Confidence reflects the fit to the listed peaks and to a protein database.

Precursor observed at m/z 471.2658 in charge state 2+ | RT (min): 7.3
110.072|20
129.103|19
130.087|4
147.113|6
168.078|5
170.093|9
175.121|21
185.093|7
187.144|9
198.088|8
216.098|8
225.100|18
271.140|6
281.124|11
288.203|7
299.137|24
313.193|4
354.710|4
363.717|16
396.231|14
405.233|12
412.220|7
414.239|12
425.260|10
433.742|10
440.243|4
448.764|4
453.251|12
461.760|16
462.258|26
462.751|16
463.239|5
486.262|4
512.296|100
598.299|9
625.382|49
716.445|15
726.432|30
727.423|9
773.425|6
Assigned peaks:
imm. H 110.072
y1+ 175.121
b3-H2O+ 198.088
b3+ 216.098
int(SH) 225.100
y2+ 288.203
b4-H2O+ 299.137
y5++ 313.193
y6-H2O++ 354.710
y6++ 363.717
y7-H2O++ 405.233
b5-H2O+ 412.220
y7++ 414.239
y3+ 425.260
y8-H2O++ 433.742
precursor-H2O++ 462.258
precursor-NH3++ 462.751
y4+ 512.296
y5+ 625.382
y6+ 726.432
Best hit: GGTTISHLR
How sure: high
Matched intensity: 70%; Measured neutral mass: 940.517 Da; Stretches of unproven order: none

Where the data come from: Sample origin: Acididesulfobacillus acetoxydans. The sample: strain: DSM 29876; material: cells; medium: anoxic basal medium with glycerol and yeast extract; time: mid-exponential phase; treatment: sulfate as electron acceptor (20 mM sulfate). The proteins underwent trypsin digestion. The measurements used Orbitrap Exploris 480 as the mass spectrometer and HCD for fragmentation.